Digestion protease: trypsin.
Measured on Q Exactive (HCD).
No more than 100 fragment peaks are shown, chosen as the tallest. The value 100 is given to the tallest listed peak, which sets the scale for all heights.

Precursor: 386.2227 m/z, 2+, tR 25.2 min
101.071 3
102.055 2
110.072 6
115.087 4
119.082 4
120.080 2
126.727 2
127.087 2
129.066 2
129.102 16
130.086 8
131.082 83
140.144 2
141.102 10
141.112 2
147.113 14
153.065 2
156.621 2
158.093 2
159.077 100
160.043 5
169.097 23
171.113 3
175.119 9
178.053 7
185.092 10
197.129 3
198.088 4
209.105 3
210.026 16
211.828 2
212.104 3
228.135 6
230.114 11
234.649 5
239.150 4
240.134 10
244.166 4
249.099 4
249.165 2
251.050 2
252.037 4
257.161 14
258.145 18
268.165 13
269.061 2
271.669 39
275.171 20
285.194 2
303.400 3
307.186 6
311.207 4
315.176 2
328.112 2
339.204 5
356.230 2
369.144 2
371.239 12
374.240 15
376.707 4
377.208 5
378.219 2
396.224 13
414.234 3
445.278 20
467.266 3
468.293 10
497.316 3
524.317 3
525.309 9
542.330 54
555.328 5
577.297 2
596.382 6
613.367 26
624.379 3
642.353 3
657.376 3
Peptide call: SAAPAVQK
How sure: near certain, 99%
Mods: none | Elemental formula: C33H58N10O11 | Calculated monoisotopic mass: 770.4287 Da | Precursor mass error: +2.8 ppm | Bonds covered: 6 of 7 | Residues the ladder does not order: S1-A2
Explained peaks: 101.071 = imm(Q) | 129.102 = y1-H2O+ | 130.086 = y1-NH3+ | 131.082 = a2+ | 141.102 = int AP-CO | 147.113 = y1+ | 159.077 = b2+ | 169.097 = int AP | 171.113 = int AV | 212.104 = b3-H2O+ | 228.135 = int VQ | 230.114 = b3+ | 240.134 = int AAP | 257.161 = y2-H2O+ | 258.145 = y2-NH3+ | 268.165 = int PAV | 271.669 = y5++ | 275.171 = y2+ | 307.186 = y6++ | 339.204 = int APAV | 356.230 = y3-H2O+ | 374.240 = y3+ | 396.224 = int PAVQ | 445.278 = y4+ | 542.330 = y5+ | 613.367 = y6+